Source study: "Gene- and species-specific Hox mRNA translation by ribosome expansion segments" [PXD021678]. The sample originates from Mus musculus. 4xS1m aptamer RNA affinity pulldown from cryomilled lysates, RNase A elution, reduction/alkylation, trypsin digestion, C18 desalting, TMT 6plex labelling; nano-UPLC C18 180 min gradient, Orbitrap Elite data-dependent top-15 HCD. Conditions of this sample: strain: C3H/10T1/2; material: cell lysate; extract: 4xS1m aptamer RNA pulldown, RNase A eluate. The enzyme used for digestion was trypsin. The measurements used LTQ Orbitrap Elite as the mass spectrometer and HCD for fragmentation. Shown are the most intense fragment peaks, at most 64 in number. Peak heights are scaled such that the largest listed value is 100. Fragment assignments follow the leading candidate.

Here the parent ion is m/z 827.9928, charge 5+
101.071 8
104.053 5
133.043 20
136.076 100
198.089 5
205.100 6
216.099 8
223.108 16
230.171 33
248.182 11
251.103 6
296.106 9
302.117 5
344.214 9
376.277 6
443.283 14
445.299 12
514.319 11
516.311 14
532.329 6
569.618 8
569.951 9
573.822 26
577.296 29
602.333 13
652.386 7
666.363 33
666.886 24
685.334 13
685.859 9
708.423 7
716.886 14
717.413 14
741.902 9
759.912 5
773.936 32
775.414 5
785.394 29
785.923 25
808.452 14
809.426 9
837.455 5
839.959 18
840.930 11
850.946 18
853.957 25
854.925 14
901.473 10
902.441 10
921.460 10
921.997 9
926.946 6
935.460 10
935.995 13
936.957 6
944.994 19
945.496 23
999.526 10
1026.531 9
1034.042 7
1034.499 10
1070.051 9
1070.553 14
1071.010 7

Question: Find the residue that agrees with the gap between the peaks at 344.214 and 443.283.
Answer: The spacing comes out at 99.069. That corresponds to valine (V), residue mass 99.068.

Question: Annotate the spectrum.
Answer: y1 +K(tmt) 376.28; y6 837.46; y8^2 +C(cam)R 577.30; y10^2 +TD 685.33; y12^2 +SI 785.39; b1 +(tmt)-N 344.21; b2 +V 443.28; b3 +A 514.32; b5^2 +C(cam)K(tmt) 516.31; b6^2 +N(deam) 573.82; b7^2 +G 602.33; b8^2 +Q 666.36; b9^2 +T 716.89; b12^2 +NC(cam)Y 935.46; y2-18 445.30; y3-18 532.33; b12-17^2 926.95; internal TN-18 198.09; internal TN 216.10; internal SY-28 223.11; internal SY 251.10; Q immonium 101.07; M immonium 104.05; C(cam) immonium 133.04; Y immonium 136.08; tag ion 230.17

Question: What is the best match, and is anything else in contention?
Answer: (tmt)-NVAC(cam)K(tmt)N(deam)GQTNC(cam)YQSYSTMSITDC(cam)RETGSSK(tmt) (near certain, 98%)